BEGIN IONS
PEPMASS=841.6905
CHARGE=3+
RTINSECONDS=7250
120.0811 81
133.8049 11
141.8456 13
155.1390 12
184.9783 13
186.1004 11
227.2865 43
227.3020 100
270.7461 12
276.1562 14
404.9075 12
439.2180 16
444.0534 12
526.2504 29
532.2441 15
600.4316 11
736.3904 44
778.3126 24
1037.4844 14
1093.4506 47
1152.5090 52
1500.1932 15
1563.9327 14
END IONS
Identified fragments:
120.0811 Imm-F
276.1562 y_2+
439.2180 y_3+
526.2504 y_4+
532.2441 b_5+
736.3904 y_6+
778.3126 b_7+
1037.4844 y_9+
1093.4506 b_10+
1152.5090 y_10+
Interpretation: APTFDMDLSDFMDGDEPISYEK, 0.90
Elemental formula: C110H159N23O41S2
Theoretical neutral mass: 2522.0505 Da
Error: -0.3 ppm
Share of listed intensity explained: 55%
Observed mass: 2522.050 Da

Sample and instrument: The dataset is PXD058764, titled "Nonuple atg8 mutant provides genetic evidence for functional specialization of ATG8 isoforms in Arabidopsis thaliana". organism=Arabidopsis thaliana. Recorded for this sample: strain: Col-0; material: seedlings, 7-day-old; extract: streptavidin pull-down of biotinylated proteins, on-bead trypsin digest. Enzyme used for proteolysis: trypsin. The instrument in this experiment was Orbitrap Exploris 480; ions were fragmented by HCD.